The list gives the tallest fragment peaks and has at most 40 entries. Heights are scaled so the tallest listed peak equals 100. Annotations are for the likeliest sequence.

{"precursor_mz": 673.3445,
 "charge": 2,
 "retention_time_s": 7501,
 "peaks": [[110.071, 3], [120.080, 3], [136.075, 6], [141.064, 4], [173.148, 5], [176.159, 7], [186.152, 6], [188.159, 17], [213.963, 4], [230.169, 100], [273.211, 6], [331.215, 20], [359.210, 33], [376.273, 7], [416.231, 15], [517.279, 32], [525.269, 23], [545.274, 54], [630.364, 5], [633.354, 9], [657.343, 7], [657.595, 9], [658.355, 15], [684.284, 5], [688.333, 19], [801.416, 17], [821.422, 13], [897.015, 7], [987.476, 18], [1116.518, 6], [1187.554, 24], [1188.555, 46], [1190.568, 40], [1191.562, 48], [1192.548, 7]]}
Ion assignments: 376.273 y1 +K(+229.16), 525.269 y2 +C(+45.99), 688.333 y3 +Y, 801.416 y4 +I, 987.476 y6 +GE, 359.210 b1 +(+229.16)-E, 416.231 b2 +G, 545.274 b3 +E, 658.355 b4 +I, 821.422 b5 +Y, 331.215 a1, 517.279 a3, 630.364 a4, 136.075 immonium Y, 230.169 intact tag
Interpretation: (+229.16)-EGEIYC(+45.99)K(+229.16)
Est. probability: 0.99
Monoisotopic mass: 1344.6823 Da
Precursor error: -5.9 ppm
Share of listed intensity explained: 59%
Neutral mass: 1344.674 Da
Stretches of unproven order: none

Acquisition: Species listed for the study: Mus musculus and Rattus norvegicus. enzyme=trypsin. The measurements were made on Q Exactive HF.